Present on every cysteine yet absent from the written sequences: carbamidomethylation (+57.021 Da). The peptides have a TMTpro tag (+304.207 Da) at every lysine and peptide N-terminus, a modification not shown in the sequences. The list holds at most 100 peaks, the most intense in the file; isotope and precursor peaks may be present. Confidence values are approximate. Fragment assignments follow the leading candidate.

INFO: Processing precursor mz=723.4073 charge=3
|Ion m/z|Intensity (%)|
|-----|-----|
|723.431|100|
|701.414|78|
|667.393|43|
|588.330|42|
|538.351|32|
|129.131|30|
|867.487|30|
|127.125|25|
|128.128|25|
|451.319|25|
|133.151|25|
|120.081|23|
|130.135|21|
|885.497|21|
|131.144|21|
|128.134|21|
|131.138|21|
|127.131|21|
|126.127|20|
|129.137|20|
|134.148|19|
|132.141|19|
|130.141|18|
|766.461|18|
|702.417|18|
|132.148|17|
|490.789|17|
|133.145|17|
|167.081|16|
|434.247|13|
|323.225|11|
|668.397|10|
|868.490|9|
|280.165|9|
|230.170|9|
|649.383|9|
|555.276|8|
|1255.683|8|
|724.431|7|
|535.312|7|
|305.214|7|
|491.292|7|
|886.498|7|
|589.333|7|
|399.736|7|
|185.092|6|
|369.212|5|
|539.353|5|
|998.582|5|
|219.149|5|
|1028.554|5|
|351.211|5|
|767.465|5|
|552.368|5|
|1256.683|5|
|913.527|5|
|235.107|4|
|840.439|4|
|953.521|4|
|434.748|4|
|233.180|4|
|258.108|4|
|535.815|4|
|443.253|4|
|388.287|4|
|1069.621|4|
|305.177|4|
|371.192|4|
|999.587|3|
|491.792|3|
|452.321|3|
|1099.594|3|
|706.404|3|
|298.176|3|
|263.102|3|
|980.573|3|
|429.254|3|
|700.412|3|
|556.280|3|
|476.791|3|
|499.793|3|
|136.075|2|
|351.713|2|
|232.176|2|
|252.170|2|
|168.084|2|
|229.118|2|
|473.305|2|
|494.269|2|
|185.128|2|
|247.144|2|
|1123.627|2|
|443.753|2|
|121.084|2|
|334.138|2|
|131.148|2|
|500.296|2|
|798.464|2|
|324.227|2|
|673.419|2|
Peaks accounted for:
m/z 451.319: y1
m/z 538.351: y2
m/z 667.393: y3
m/z 766.461: y4
m/z 913.527: y5
m/z 1028.554: y6
m/z 1099.594: y7
m/z 473.305: b2
m/z 588.330: b3
m/z 701.414: b4
m/z 798.464: b5
m/z 885.497: b6
m/z 998.582: b7
m/z 1069.621: b8
m/z 1255.683: b10
m/z 649.383: y3-H2O
m/z 867.487: b6-H2O
m/z 980.573: b7-H2O
m/z 673.419: a4
m/z 167.081: int PS-H2O
m/z 185.092: int PS
m/z 185.128: int LA
m/z 219.149: int FV-CO
m/z 229.118: int DL
m/z 235.107: int DF-CO
m/z 247.144: int FV
m/z 258.108: int AAD
m/z 263.102: int DF
m/z 280.165: int LPS-H2O
m/z 298.176: int LPS
m/z 334.138: int ADF
m/z 369.212: int PSLA
m/z 371.192: int LAAD
m/z 555.276: int PSLAAD
m/z 120.081: imm. F
m/z 305.214: intact tag
m/z 126.127: tag reporter
m/z 127.125: tag reporter
m/z 127.131: tag reporter
m/z 128.128: tag reporter
m/z 128.134: tag reporter
m/z 129.131: tag reporter
m/z 129.137: tag reporter
m/z 130.135: tag reporter
m/z 130.141: tag reporter
m/z 131.138: tag reporter
m/z 131.144: tag reporter
m/z 131.148: tag reporter
m/z 132.141: tag reporter
m/z 132.148: tag reporter
m/z 133.145: tag reporter
m/z 133.151: tag reporter
m/z 134.148: tag reporter
m/z 121.084: imm. F isotope
m/z 168.084: int PS-H2O isotope
m/z 452.321: y1 isotope
m/z 539.353: y2 isotope
m/z 556.280: int PSLAAD isotope
m/z 589.333: b3 isotope
m/z 668.397: y3 isotope
m/z 702.417: b4 isotope
m/z 767.465: y4 isotope
m/z 868.490: b6-H2O isotope
m/z 886.498: b6 isotope
m/z 999.587: b7 isotope
m/z 1256.683: b10 isotope
Top hit: PADLPSLAADFVESK [near certain, 99%]
Modified residues: only the fixed ones
Formula: C86[13C]14H160N18[15N]4O30
Bond coverage: 13 of 14
Protein: Albumin (ALB, P02768)
Species: Homo sapiens
Specificity: one end was not made by the enzyme

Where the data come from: Derived from Homo sapiens. Proteolysis: trypsin. The instrument in this experiment was Orbitrap Exploris 480; ions were fragmented by HCD.